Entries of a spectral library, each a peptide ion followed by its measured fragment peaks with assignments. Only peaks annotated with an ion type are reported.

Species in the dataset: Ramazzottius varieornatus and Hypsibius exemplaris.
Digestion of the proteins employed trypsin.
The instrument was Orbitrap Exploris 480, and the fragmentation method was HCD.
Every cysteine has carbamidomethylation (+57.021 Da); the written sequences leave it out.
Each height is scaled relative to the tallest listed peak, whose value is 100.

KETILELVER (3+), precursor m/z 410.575
<pre>
175.119	57 y1
304.162	53 y2
403.228	100 y3
472.274	54 b4
516.315	87 y4
585.367	39 b5
645.363	57 y5
</pre>
Match confidence: very high, 99%

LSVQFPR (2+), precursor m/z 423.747
<pre>
101.071	5 imm. Q
120.081	4 imm. F
159.113	14 int SV-CO
173.128	32 a2
175.118	10 y1
183.112	6 b2-H2O
187.108	6 int SV
201.123	24 b2
228.135	11 int VQ
255.145	13 y2-NH3
272.172	19 y2
274.151	2 y4 2+
282.181	6 b3-H2O
315.167	6 int SVQ
323.691	4 y5 2+
402.215	3 y3-NH3
419.240	37 y3
530.276	12 y4-NH3
547.299	69 y4
646.368	63 y5
715.391	7 y6-H2O
716.379	5 y6-NH3
733.400	100 y6
</pre>
Match confidence: very high, 99%

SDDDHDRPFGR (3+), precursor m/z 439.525
<pre>
175.071	31 a2
175.119	10 y1
185.055	4 b2-H2O
203.067	34 b2
231.060	2 int DD
232.139	4 y2
238.636	5 y4 2+
253.095	6 int DH
316.685	32 y5 2+
318.092	4 b3
333.830	8 y8 3+
334.163	8 y8 3+ 13C
368.119	4 int DDH
372.171	16 y9 3+
374.200	24 y6 2+
379.210	5 y3
410.515	22 y10 3+
421.158	3 b7 2+
433.522	10 precursor-H2O 3+
434.215	11 y7-NH3 2+
442.728	100 y7 2+
476.262	25 y4
483.148	5 int DDDH
491.238	3 y8-H2O 2+
491.733	10 y8-NH3 2+
500.242	38 y8 2+
548.750	12 y9-H2O 2+
549.248	14 y9-NH3 2+
557.755	82 y9 2+
606.261	11 y10-H2O 2+
606.756	14 y10-NH3 2+
615.266	55 y10 2+
632.368	8 y5
730.360	5 y6-NH3
</pre>
Match confidence: very high, 99%

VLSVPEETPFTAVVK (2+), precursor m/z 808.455
<pre>
185.164	19 a2
213.160	30 b2
227.102	9 int PE
282.182	61 b3-H2O
300.193	29 b3
381.254	12 b4-H2O
609.324	35 y11 2+
761.458	25 y7
862.497	9 y8
991.558	15 y9
1120.588	9 y10
1217.642	100 y11
1403.743	9 y13
</pre>
Match confidence: very high, 99%

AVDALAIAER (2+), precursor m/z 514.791
<pre>
143.118	82 a2
157.133	3 int AL-CO
159.078	3 int DA-CO
171.113	32 b2
175.119	13 y1
185.128	5 int AL
187.072	4 int DA
201.088	2 int AE
215.103	3 int VD
256.165	2 int ALA
286.140	37 b3
300.155	9 int DAL
304.163	3 y2
329.183	3 a4
357.177	14 b4
358.174	5 y3-NH3
371.190	8 int DALA
375.199	12 y3
470.256	3 b5
488.282	21 y4
559.321	58 y5
672.404	37 y6
743.440	26 y7
840.461	3 y8-H2O
858.468	100 y8
</pre>
Match confidence: very high, 99%